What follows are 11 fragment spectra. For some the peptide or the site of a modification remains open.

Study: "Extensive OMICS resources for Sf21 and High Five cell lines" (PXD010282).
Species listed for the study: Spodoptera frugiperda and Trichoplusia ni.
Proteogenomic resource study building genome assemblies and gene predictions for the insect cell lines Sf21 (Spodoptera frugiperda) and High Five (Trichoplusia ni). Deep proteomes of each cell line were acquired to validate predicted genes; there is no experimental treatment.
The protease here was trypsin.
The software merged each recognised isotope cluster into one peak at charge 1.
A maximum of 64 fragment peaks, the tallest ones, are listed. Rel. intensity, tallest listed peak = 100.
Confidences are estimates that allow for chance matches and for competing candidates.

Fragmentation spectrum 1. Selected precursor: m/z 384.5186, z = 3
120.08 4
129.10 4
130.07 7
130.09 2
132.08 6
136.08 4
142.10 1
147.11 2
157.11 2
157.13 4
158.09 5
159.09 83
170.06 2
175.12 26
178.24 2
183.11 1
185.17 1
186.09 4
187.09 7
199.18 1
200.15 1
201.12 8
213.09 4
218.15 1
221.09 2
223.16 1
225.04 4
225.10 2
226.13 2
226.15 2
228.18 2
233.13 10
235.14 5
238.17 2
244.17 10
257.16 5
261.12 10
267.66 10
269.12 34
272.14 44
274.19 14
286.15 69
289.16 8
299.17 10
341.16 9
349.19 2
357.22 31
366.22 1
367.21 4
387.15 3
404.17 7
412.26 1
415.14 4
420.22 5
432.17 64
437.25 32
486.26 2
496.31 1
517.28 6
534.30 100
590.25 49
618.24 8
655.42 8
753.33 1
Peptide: none found

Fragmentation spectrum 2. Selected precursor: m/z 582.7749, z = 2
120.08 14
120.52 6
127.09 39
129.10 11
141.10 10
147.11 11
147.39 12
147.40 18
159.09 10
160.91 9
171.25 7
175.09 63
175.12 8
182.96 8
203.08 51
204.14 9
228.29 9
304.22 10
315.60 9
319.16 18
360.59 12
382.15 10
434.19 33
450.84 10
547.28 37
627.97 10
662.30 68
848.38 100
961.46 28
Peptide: no peptide assigned

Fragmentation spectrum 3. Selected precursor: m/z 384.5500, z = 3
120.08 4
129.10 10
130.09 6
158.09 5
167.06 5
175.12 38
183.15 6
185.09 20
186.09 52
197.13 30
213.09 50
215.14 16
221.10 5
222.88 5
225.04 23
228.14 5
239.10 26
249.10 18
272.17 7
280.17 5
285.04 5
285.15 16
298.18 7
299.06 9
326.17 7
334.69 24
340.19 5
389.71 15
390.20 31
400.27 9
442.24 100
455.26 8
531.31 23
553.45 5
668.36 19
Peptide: EILQHMKPR 95%
Taxon: Trichoplusia ni
Peak assignments: y1-NH3 at 158.09, y1 at 175.12, a2 at 215.14, y2 at 272.17, y5-NH3^2+ at 326.17, y5^2+ at 334.69, y6-NH3^2+ at 390.20, y3 at 400.27, y7^2+ at 455.26, y4 at 531.31, y5 at 668.36

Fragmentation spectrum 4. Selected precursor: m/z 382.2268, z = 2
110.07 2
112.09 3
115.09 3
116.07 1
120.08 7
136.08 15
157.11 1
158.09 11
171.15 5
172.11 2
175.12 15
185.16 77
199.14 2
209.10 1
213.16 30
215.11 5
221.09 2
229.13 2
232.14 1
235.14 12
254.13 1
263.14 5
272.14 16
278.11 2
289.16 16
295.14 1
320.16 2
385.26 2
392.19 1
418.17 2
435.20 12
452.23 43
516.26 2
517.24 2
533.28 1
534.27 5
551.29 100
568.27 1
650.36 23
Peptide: IVVYGGR 95%
Peak assignments: imm R-NH3 at 112.09, imm Y at 136.08, y1-H2O at 157.11, y1-NH3 at 158.09, internal VV-CO at 171.15, y1 at 175.12, a2 at 185.16, internal VV at 199.14, b2 at 213.16, y2-NH3 at 215.11, internal YG at 221.09, y2 at 232.14, internal VY-CO at 235.14, internal VY at 263.14, y3-NH3 at 272.14, internal YGG at 278.11, y3 at 289.16, internal VYG at 320.16, y4-NH3 at 435.20, y4 at 452.23, y5-NH3 at 534.27, y5 at 551.29, y6 at 650.36

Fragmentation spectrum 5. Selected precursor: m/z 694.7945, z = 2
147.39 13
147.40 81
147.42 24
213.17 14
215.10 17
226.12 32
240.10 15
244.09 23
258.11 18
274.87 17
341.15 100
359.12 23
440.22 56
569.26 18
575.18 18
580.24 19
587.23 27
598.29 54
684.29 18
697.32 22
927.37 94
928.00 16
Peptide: unidentified

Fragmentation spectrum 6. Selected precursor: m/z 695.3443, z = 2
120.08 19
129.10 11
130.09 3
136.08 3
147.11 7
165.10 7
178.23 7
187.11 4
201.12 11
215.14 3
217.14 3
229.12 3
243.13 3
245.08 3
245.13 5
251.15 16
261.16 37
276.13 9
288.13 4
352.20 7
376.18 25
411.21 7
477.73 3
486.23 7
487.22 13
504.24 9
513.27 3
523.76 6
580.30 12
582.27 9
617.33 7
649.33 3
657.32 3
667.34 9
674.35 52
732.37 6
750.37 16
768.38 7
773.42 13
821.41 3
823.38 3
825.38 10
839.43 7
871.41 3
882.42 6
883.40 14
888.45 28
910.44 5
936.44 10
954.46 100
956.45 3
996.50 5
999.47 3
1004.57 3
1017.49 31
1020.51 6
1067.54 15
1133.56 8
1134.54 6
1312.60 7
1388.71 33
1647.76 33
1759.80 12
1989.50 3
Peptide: unidentified

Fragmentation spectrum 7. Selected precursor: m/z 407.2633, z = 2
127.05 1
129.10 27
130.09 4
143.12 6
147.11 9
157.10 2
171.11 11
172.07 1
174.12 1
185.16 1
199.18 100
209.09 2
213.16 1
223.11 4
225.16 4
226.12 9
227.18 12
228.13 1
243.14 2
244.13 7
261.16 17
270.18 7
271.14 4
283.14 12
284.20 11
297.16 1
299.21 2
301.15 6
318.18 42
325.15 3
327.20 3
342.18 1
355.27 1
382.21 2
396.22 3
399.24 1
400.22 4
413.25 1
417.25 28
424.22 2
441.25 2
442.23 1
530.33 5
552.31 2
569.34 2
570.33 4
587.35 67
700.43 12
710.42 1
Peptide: LIGLVGNK 99%
Peak assignments: y1-H2O at 129.10, y1-NH3 at 130.09, internal IG-CO at 143.12, y1 at 147.11, internal VG at 157.10, internal IG at 171.11, internal GN at 172.07, internal LV-CO at 185.16, a2 at 199.18, internal LV at 213.16, b2 at 227.18, y2-H2O at 243.14, y2-NH3 at 244.13, y2 at 261.16, internal GLV at 270.18, internal VGN at 271.14, b3 at 284.20, y3-NH3 at 301.15, y3 at 318.18, internal GLVG at 327.20, y4-H2O at 399.24, y4-NH3 at 400.22, y4 at 417.25, y5 at 530.33, y6-NH3 at 570.33, y6 at 587.35, y7 at 700.43

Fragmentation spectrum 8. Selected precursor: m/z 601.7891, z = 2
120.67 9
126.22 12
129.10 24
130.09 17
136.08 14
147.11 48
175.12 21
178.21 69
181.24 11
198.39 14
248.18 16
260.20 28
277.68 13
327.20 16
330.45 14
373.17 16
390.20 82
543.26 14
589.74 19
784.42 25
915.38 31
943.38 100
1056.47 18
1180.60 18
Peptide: unassigned

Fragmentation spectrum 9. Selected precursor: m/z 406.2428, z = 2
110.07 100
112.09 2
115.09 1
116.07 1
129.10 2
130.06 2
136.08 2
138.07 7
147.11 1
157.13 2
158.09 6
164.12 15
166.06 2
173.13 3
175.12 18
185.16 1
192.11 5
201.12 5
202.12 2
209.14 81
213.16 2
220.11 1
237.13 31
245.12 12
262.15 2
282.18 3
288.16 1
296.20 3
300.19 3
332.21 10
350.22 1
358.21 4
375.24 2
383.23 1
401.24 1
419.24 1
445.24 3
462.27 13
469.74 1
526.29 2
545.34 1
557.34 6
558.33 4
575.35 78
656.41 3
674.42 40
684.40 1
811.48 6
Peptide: HVLSISR 95%
Taxon: Spodoptera frugiperda
Peak assignments: imm H at 110.07, imm R-NH3 at 112.09, y1-NH3 at 158.09, internal LS-CO at 173.13, y1 at 175.12, internal VL-CO at 185.16, internal LS at 201.12, a2 at 209.14, internal VL at 213.16, b2 at 237.13, y2-NH3 at 245.12, y2 at 262.15, internal VLS-H2O at 282.18, internal SIS at 288.16, internal VLS at 300.19, b3-H2O at 332.21, b3 at 350.22, y3-NH3 at 358.21, y3 at 375.24, internal LSIS at 401.24, b4-H2O at 419.24, y4-NH3 at 445.24, y4 at 462.27, y5-H2O at 557.34, y5-NH3 at 558.33, y5 at 575.35, y6-H2O at 656.41, y6 at 674.42, parent at 811.48

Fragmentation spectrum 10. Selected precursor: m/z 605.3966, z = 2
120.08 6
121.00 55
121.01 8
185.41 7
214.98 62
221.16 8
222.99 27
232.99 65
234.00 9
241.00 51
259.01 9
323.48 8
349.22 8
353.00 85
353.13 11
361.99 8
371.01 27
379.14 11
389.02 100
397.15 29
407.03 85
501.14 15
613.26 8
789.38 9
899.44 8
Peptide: unidentified

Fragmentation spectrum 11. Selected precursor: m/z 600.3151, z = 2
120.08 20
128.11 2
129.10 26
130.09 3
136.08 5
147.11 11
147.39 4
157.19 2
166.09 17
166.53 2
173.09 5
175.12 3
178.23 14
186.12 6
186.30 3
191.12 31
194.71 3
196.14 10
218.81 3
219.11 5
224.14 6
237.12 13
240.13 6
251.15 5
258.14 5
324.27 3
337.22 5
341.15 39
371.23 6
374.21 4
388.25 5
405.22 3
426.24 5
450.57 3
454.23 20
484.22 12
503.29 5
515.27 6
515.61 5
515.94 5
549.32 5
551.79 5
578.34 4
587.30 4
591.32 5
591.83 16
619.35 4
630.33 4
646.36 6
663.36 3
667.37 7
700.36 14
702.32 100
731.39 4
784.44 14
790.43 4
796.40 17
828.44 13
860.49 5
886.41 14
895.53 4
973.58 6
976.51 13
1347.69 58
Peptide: unknown